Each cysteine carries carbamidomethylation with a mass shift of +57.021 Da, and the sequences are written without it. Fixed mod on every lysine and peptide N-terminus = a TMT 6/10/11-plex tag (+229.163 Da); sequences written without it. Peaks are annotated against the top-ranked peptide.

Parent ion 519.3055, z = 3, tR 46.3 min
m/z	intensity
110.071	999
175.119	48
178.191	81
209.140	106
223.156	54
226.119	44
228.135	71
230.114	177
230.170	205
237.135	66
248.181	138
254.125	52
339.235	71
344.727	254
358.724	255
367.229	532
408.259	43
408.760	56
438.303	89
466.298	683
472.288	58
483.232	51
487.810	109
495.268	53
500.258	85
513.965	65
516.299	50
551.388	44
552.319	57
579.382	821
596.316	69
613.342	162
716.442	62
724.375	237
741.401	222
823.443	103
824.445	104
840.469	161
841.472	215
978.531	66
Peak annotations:
y2 +PN 230.114
y4 +NR 500.258
y5 +L 613.342
y6 +Q 741.401
y7 +V 840.469
b1 +H 367.229
b2 +V 466.298
b3 +L 579.382
b4 +H 716.442
b4 2+ 358.724
b5 2+ +V 408.259
b6 2+ +Q 472.288
y4-NH3 483.232
y5-NH3 596.316
y6-NH3 724.375
y7-NH3 823.443
a1 339.235
a2 438.303
a3 551.388
int(HV-CO) 209.140
int(VQ) 228.135
int(HV) 237.135
immonium H 110.071
whole tag 230.170
y7-NH3 M+1 824.445
Top candidate: HVLHVQLNRPN [high]
Formula: C66[13C]4H115N22[15N]O17
Theoretical neutral mass: 1554.8946 Da
Explained intensity: 80%
Bond coverage: 8 of 10
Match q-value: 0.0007
Protein: Delta(3,5)-Delta(2,4)-dienoyl-CoA isomerase, mitochondrial (ECH1, Q13011)
Protein positions: 66-76
Termini: one end was not made by the enzyme
Stretches of unproven order: N8-R9, P10-N11

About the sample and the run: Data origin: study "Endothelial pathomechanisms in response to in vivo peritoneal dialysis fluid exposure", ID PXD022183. Sample from Homo sapiens. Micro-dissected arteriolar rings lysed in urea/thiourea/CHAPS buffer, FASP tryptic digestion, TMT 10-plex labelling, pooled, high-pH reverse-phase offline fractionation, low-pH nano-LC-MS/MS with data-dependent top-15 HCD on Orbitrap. Digestion was done with trypsin. Which instrument and fragmentation? Q Exactive and HCD.